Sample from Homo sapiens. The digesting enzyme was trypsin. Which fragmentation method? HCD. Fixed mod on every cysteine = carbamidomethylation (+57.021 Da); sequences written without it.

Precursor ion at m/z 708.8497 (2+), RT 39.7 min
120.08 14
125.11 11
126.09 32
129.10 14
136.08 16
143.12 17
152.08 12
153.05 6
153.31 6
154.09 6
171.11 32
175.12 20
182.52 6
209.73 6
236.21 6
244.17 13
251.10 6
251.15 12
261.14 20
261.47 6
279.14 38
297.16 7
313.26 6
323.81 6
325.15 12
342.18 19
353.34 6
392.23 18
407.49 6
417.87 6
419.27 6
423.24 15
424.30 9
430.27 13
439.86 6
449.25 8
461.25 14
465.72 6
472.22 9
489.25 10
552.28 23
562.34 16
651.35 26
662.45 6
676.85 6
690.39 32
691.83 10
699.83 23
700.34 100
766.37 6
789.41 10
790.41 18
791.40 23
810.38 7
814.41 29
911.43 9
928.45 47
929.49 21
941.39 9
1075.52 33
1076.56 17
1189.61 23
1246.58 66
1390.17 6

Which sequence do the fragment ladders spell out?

Neutral precursor mass: 1415.685 Da, from m/z 708.8497 at charge 2+.

Start at 19.018 (water plus a proton) and follow the y series from the C-terminus:
y1 175.12: +156.10 = R
y3 423.24: +248.12 = perhaps F + T (order unknown)
y4 552.28: +129.04 = E
y5 651.35: +99.07 = V
y6 814.41: +163.06 = Y
y7 928.45: +114.04 = N
y8 1075.52: +147.07 = F
y10 1246.58: +171.06 = perhaps G + N (order unknown)
End of the y ladder to MH+: 170.11 = perhaps A + V, or G + L/I (order unknown)

b ladder (N-terminus first), start = proton (1.007):
b ion 171.11: +170.10 = perhaps A + V, or G + L/I (order unknown)
b ion 342.18: +171.07 = perhaps G + N (order unknown)
b ion 489.25: +147.07 = F

Putting the steps together: [170.10 Da][171.07 Da]FNYVE[248.12 Da]R. This is not a full sequence.

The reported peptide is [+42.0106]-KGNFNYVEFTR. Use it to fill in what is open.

170.10: [+42.0106]-K, 170.106 by calculation
171.07: GN, 171.064 by calculation
248.12: FT, 248.116 by calculation
Total: 1415.683 Da calculated, 1415.685 Da from the precursor.

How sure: 99%
Peaks accounted for: 700.34 (prec-NH3 2+), 1246.58 (y10), 928.45 (y7), 1075.52 (y8), 171.11 (b1), 814.41 (y6), 651.35 (y5), 699.83 (prec-H2O 2+), 552.28 (y4), 175.12 (y1), 342.18 (b3), 143.12 (a1), 136.08 (immonium Y), 423.24 (y3), 120.08 (immonium F), 325.15 (b3-NH3), 489.25 (b4), 472.22 (b4-NH3), 911.43 (y7-NH3)